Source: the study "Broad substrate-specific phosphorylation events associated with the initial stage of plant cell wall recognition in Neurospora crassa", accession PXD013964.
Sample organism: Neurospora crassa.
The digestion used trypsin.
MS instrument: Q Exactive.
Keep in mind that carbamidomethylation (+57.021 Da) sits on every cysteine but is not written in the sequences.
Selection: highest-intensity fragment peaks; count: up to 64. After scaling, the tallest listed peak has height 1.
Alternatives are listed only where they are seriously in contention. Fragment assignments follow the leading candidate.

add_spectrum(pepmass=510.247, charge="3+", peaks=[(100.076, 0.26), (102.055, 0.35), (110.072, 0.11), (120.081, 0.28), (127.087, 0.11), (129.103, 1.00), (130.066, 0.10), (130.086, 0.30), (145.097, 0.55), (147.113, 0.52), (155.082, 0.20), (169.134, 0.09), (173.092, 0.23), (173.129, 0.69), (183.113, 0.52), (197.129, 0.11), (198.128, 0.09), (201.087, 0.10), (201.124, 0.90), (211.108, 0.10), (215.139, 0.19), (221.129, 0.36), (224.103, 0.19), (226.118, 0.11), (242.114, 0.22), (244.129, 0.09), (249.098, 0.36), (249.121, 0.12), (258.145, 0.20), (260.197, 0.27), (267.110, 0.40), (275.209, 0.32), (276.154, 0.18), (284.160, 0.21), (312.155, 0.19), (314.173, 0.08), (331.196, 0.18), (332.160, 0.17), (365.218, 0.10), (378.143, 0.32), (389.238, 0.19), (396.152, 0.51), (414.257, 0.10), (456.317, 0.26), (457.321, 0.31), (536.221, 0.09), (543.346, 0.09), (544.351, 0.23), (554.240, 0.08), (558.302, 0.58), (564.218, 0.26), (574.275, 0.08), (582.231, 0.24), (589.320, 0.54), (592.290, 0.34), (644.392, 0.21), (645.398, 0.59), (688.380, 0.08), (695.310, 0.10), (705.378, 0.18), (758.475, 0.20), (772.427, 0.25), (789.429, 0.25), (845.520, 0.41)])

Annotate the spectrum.
147.113 y1, 275.209 y2, 592.290 y5, 705.378 y6, 267.110 b2, 396.152 b3, 582.231 b4, 695.310 b5, 129.103 y1-18, 130.086 y1-17, 244.129 y4-18^2, 574.275 y5-18, 249.098 b2-18, 378.143 b3-18, 564.218 b4-18, 102.055 a1, 554.240 a4, 110.072 imm. H

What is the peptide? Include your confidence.
EHEWIELSDDKK (high)

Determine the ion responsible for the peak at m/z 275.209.
Peak m/z 275.209 -> y2: the last 2 residues (KK), charge 1+.

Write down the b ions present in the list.
b2, b3, b4 and b5.

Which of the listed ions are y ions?
y1, y2, y5 and y6.

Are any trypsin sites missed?
1 left uncut: after K11.